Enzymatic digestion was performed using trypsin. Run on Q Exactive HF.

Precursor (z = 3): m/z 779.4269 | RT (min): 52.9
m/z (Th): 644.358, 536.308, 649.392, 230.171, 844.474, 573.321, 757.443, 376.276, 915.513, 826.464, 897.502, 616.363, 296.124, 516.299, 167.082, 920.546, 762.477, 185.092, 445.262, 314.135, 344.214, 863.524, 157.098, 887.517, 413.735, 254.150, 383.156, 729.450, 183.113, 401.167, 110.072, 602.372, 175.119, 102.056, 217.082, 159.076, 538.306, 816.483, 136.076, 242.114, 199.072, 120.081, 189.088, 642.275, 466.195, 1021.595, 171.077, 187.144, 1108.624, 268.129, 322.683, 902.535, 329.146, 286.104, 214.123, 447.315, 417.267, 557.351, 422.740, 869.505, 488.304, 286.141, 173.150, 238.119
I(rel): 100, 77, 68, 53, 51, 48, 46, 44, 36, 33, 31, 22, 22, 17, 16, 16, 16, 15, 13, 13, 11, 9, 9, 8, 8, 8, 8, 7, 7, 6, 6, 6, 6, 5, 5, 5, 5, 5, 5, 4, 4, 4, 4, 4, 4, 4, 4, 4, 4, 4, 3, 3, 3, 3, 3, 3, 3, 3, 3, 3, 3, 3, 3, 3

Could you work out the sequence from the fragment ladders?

The 3+ precursor at m/z 779.4269 corresponds to a neutral mass of 2335.259 Da.

For the y series, read from the C-terminus and start from water plus a proton (19.018):
y1 376.276: +357.258 = K(+229.16)
y2 536.308: +160.032 = C(+57.02)
y3 649.392: +113.084 = L/I
y4 762.477: +113.085 = L/I
y5 863.524: +101.047 = T
y6 920.546: +57.022 = G
y7 1021.595: +101.049 = T
y8 1108.624: +87.029 = S
From: last y ion; to: whole peptide (MH+); difference: 1227.64 = an open gap

From the N-terminus, the b series, with one proton (1.007) as its origin:
b1 344.214: +343.207 = N with the terminal +229.16
b2 445.262: +101.048 = T
b3 516.299: +71.037 = A
b4 573.321: +57.022 = G
b5 644.358: +71.037 = A
b6 757.443: +113.085 = L/I
b7 844.474: +87.031 = S
b8 915.513: +71.039 = A

Joining the ladders at b 915.513 and y 1108.624: 313.14 = an open gap

What the steps support is [TMT6plex]-NTAGALSA{313.14}STGTLLC[Carbamidomethyl]K[TMT6plex]; they leave the rest open. L is written for L/I.

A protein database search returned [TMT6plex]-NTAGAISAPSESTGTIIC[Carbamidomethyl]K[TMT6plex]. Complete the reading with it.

PSE accounts for the 313.14 gap (calc. 313.127).
Calculated mass 2335.246 Da; observed 2335.259 Da.

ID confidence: secure, 99%
Explained peaks: immonium E 102.056, int. PS-28 157.098, int. SA 159.076, int. PS-18 167.082, int. ST-18 171.077, int. PS 185.092, int. ST 189.088, int. SE-18 199.072, int. SE 217.082, intact tag 230.171, int. PSE-18 296.124, int. PSE 314.135, b1 344.214, y1 376.276, int. PSES 401.167, a2 417.267, b2 445.262, a3 488.304, b3 516.299, y2 536.308, b4 573.321, a5 616.363, b5 644.358, y3 649.392, a6 729.450, b6 757.443, y4 762.477, a7 816.483, b7-18 826.464, b7 844.474, y5 863.524, a8 887.517, b8-18 897.502, y6-18 902.535, b8 915.513, y6 920.546, y7 1021.595, y8 1108.624